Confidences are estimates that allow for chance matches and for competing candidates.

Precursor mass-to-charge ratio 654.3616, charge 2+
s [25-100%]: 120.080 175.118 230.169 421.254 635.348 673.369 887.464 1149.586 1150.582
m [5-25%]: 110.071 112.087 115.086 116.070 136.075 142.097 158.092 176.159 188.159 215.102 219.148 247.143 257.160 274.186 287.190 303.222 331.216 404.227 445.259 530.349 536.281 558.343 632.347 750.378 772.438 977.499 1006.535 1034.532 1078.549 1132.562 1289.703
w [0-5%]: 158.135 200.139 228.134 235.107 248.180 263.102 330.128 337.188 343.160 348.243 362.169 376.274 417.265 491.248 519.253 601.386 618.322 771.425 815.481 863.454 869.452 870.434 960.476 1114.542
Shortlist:
1) [+229.1629]-TNIDVDFVR 0.99
Formula: C55[13C]4H95N14[15N]O18
Monoisotopic mass: 1306.7084 Da
Precursor mass error: +0.2 ppm
Explained intensity: 76%
Backbone bonds with an ion: 8 of 8
Protein match: Fibronectin type-III domain-containing protein (NEMVEDRAFT_v1g242265, A7S1W3)
Residues: 2663-2671
Species: Nematostella vectensis
Precursor neutral mass: 1306.709 Da
Fragment assignments: 421.254: y3, 887.464: b6, 175.118: y1, 673.369: b4, 120.080: immonium F, 635.348: y5, 230.169: cleaved tag, 1034.532: b7, 445.259: b2, 331.216: b1, 257.160: y2-NH3, 558.343: b3, 977.499: y8, 158.092: y1-NH3, 219.148: int. FV-CO, 530.349: a3, 303.222: a1, 274.186: y2, 750.378: y6, 215.102: int. DV, 772.438: b5, 247.143: int. FV, 112.087: immonium R-NH3, 404.227: y3-NH3, 536.281: y4, 1006.535: a7, 863.454: y7, 330.128: int. DVD, 519.253: y4-NH3, 362.169: int. VDF, 235.107: int. DF-CO, 200.139: int. NI-CO, 263.102: int. DF, 417.265: a2, 960.476: y8-NH3, 870.434: b6-NH3, 228.134: int. NI, 618.322: y5-NH3, 869.452: b6-H2O, 343.160: int. NID

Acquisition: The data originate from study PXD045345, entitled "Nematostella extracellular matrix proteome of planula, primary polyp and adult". Taxonomy: Nematostella vectensis. The sample: material: decellularized mesoglea (extracellular matrix). Peptides were generated by digestion with trypsin. Measurements were performed with Q Exactive as the instrument.